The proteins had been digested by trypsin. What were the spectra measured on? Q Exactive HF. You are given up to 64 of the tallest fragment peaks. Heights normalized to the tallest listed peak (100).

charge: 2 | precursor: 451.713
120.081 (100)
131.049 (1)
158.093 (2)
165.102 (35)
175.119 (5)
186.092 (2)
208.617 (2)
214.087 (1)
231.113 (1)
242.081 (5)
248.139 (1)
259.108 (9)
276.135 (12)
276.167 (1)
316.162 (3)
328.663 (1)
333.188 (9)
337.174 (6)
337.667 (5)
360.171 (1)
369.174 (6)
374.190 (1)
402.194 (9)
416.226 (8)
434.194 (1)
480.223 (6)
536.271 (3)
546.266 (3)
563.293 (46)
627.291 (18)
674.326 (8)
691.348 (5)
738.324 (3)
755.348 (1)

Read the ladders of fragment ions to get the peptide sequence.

At charge 2+, a precursor m/z of 451.713 gives a neutral mass of 901.411 Da.

y series, C-terminal residue first, counted from water plus a proton (19.018):
y1 175.119: +156.101 = R
y2 276.167: +101.048 = T
y3 333.188: +57.021 = G
y4 480.223: +147.035 = M(+15.99)
y5 627.291: +147.068 = F
y6 755.348: +128.057 = Q
Difference between MH+ and the last y ion: 147.07 = F

The peptide comes out as FQFM(ox)GTR, calculated mass 901.412 Da.

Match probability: 0.99
Peak labels:
m/z 120.081: imm F
m/z 563.293: y5-CH4SO
m/z 627.291: y5
m/z 276.135: b2
m/z 333.188: y3
m/z 259.108: b2-NH3
m/z 416.226: y4-CH4SO
m/z 369.174: y6-H2O^2
m/z 480.223: y4
m/z 175.119: y1
m/z 691.348: y6-CH4SO
m/z 738.324: y6-NH3
m/z 316.162: y3-NH3
m/z 158.093: y1-NH3
m/z 755.348: y6
m/z 276.167: y2
m/z 248.139: a2